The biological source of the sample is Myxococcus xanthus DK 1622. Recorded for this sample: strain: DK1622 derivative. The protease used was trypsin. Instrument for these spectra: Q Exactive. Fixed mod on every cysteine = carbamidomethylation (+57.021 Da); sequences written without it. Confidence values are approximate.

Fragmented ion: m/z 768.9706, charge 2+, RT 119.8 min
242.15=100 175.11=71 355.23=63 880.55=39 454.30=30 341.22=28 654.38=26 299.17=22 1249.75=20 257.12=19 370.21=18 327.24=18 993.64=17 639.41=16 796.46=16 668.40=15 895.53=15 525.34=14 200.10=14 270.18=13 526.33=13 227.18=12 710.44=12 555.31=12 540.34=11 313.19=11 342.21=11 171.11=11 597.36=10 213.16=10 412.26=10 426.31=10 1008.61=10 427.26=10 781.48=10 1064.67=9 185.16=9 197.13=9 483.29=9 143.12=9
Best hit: GAILVAELLLAQGLVG
Estimated probability: 0.99
Modified residues: none
Formula: C71H125N17O20
Calculated mass: 1535.9287 Da
Explained intensity: 74%
Organism: Myxococcus xanthus
What each peak is: 143.12 [internal-VA-CO], 171.11 [internal-VA], 175.11 [y2], 185.16 [internal-LV-CO], 200.10 [internal-AQ], 213.16 [internal-LV], 227.18 [internal-IL], 242.15 [b3], 257.12 [internal-AQG], 270.18 [y3-H2O], 299.17 [internal-QGL], 313.19 [internal-LAQ], 327.24 [a4], 355.23 [b4], 370.21 [internal-LAQG], 426.31 [a5], 427.26 [internal-AELL], 454.30 [b5], 525.34 [b6], 654.38 [b7], 880.55 [b9], 993.64 [b10], 1064.67 [b11], 1249.75 [b13]